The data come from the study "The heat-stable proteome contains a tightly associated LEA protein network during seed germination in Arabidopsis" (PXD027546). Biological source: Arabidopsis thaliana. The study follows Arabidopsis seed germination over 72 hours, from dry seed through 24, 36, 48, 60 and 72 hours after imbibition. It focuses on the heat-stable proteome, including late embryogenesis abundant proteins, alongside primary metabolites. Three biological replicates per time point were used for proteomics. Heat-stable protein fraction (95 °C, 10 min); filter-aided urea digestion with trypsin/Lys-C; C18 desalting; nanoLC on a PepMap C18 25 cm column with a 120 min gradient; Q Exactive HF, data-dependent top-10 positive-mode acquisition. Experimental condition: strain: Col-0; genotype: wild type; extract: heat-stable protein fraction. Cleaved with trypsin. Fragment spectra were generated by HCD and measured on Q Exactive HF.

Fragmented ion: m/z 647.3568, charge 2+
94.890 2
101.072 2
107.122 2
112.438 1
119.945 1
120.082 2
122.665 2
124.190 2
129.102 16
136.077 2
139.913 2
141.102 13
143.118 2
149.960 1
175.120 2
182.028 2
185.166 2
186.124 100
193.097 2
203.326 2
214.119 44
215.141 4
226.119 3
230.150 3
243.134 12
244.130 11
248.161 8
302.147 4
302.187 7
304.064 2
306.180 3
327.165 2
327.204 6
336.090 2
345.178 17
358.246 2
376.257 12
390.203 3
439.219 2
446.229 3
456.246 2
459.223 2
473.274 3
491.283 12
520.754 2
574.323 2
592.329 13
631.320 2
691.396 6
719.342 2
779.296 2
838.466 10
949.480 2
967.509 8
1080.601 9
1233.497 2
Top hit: (+57.02)-GVIEFVTDKTK
P(correct): 65%
Precursor neutral mass: 1292.699 Da
Peaks accounted for:
F immonium	120.082
y1-H2O	129.102
a2	186.124
b2	214.119
internal IE-CO	215.141
y2-H2O	230.150
internal IE	243.134
internal DK	244.130
y2	248.161
internal TDK-H2O	327.165
b3	327.204
internal TDK	345.178
y3-H2O	358.246
y3	376.257
internal IEF	390.203
b4	456.246
y4-H2O	473.274
y4	491.283
y5-H2O	574.323
y5	592.329
y6	691.396
y7	838.466
y8	967.509
y9	1080.601